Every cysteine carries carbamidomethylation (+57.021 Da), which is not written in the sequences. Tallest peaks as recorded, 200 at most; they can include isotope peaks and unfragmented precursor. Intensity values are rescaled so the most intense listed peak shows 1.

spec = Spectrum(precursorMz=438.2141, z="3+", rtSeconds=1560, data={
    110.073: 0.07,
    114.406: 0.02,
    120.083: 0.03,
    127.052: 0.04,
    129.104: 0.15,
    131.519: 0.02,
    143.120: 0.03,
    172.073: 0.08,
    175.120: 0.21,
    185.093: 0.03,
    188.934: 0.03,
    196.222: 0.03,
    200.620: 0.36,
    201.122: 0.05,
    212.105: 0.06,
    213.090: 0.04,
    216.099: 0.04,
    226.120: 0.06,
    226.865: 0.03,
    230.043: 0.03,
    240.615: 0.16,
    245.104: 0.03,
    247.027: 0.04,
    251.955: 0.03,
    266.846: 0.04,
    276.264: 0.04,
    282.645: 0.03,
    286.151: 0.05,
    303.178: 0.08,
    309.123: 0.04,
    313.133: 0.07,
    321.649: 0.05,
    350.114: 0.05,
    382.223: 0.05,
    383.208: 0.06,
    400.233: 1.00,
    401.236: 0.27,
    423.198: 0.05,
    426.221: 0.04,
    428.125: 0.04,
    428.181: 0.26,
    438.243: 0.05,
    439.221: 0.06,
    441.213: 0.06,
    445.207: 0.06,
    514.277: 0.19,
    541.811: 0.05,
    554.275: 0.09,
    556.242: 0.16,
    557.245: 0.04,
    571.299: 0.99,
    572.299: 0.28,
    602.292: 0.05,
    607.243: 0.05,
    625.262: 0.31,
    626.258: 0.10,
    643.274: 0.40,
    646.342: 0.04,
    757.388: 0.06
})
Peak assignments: int. GN = 172.07 | y1 = 175.12 | a2 = 185.09 | y3^2 = 200.62 | y3^2 iso1 = 201.12 | int. PN = 212.11 | b2 = 213.09 | int. NT = 216.10 | int. PQ = 226.12 | y5^2 = 286.15 | y2 = 303.18 | b3-H2O = 309.12 | y3-H2O = 382.22 | y3-NH3 = 383.21 | y3 = 400.23 | y3 iso1 = 401.24 | b4 = 428.18 | int. PNTQ = 441.21 | y4 = 514.28 | y5-NH3 = 554.28 | b5 = 556.24 | b5 iso1 = 557.25 | y5 = 571.30 | y5 iso1 = 572.30 | b6-H2O = 625.26 | b6 = 643.27
Sequence: DPNTQSVGNPQR
Confidence: high
Explained intensity: 76%
Protein match: GTPase Era, mitochondrial (ERAL1, O75616)
Observed mass: 1311.620 Da

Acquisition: The sample derives from Homo sapiens. enzyme=trypsin. These are HCD spectra.